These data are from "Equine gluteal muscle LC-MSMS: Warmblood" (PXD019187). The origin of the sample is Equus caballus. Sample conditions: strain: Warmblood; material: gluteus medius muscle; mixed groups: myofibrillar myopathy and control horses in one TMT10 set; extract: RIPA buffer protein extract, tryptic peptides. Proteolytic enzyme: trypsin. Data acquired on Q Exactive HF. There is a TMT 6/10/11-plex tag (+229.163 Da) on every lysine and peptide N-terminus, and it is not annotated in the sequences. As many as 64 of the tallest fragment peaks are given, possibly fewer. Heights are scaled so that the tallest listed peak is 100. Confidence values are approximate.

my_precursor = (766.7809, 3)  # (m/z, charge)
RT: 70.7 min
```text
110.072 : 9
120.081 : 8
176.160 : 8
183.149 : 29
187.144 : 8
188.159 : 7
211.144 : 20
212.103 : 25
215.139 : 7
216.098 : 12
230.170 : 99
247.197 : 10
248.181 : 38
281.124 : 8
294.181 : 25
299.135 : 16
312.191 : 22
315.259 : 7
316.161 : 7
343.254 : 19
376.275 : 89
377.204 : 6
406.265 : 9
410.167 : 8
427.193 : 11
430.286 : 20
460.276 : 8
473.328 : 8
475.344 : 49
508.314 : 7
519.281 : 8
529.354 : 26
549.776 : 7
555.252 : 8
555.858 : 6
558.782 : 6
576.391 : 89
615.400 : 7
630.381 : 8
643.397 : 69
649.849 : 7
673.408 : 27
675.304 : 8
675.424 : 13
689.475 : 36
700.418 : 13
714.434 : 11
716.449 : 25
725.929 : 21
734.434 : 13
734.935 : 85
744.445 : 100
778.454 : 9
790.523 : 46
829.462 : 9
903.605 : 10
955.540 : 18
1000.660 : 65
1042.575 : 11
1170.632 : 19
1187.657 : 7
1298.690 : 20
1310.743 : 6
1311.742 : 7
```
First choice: LSVNTPNSQQPLTITVK - 0.99
Modifications: only the fixed ones | Molecular formula: C96[13C]8H178N24[15N]2O31 | Monoisotopic mass: 2297.3360 Da | Precursor mass error: -6.6 ppm | Bond coverage: 15 of 16 | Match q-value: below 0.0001 | Taxon: Equus caballus | Order not fixed by the main ion series: P6-N7
Ions assigned: 744.445: b5+; 230.170: cleaved tag; 576.391: y3+; 376.275: y1+; 643.397: b4+; 1000.660: y7+; 475.344: y2+; 790.523: y5+; 689.475: y4+; 183.149: PL-CO internal; 529.354: b3+; 294.181: PLT-H2O internal; 212.103: PN internal; 716.449: a5+; 312.191: PLT internal; 1298.690: b10+; 430.286: b2+; 211.144: PL internal; 343.254: b1+; 1170.632: b9+; 955.540: b7+; 299.135: PNS internal; 216.098: NT internal; 1042.575: b8+; 427.193: NTPN internal; 903.605: y6+; 555.252: PNSQQ internal; 281.124: PNS-H2O internal; 187.144: LT-CO internal; 215.139: LT internal; 315.259: a1+; 615.400: a4+; 555.858: y8-H2O++